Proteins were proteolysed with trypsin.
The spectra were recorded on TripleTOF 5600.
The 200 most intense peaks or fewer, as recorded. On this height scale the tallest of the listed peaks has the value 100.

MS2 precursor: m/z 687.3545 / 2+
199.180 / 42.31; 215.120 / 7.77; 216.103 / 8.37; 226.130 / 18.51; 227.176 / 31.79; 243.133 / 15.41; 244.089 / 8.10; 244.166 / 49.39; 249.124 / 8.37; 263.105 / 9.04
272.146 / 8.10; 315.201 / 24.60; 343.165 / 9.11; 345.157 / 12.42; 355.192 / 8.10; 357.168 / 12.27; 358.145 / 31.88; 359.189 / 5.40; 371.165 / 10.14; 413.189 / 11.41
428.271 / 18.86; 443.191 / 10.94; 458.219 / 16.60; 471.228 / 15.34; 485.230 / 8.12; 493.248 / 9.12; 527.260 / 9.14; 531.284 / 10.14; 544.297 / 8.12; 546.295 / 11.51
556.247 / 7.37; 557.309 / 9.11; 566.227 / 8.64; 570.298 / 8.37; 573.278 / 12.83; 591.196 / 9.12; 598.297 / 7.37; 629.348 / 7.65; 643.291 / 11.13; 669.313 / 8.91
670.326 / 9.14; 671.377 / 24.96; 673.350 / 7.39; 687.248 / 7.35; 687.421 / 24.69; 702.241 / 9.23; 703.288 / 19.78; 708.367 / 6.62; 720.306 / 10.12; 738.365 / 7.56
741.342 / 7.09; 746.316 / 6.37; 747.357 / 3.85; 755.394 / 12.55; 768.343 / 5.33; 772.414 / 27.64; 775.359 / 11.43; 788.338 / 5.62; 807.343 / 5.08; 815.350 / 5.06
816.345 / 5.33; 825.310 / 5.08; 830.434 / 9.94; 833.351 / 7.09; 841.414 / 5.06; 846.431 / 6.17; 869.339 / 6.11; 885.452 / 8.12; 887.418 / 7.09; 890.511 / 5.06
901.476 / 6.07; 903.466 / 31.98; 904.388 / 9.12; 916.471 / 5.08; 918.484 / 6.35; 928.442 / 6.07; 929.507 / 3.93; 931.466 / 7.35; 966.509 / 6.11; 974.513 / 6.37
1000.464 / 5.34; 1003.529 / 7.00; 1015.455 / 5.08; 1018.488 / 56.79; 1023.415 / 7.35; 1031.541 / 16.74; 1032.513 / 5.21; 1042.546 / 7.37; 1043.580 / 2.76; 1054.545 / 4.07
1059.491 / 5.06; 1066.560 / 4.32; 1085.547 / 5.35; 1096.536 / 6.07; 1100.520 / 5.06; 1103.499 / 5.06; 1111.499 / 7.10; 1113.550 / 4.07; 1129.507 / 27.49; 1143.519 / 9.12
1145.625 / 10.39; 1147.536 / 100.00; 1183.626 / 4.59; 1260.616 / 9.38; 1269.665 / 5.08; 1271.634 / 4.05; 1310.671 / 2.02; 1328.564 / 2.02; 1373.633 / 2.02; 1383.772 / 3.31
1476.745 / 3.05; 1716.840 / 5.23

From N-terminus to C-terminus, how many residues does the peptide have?
Its length is 12 residues.

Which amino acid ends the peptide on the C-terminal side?
Lysine, written K.

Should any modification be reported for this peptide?
Nope.

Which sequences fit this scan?
LLEDMTNELAPK 0.99

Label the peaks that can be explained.
244.166 y2, 315.201 y3, 671.377 y6, 772.414 y7, 903.466 y8, 1018.488 y9, 1147.536 y10, 1260.616 y11, 227.176 b2, 1059.491 b9, 755.394 y7-NH3, 885.452 y8-H2O, 1000.464 y9-H2O, 1129.507 y10-H2O, 199.180 a2

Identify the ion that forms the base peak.
Peak m/z 1147.536 -> y10: the last 10 residues (EDMTNELAPK), charge 1+.

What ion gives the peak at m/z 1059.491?
The peak at m/z 1059.491 belongs to b9, i.e. the first 9 residues (LLEDMTNEL), charge 1+.

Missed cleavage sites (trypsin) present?
No missed sites.

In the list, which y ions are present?
y2, y3, y6, y7, y8, y9, y10 and y11.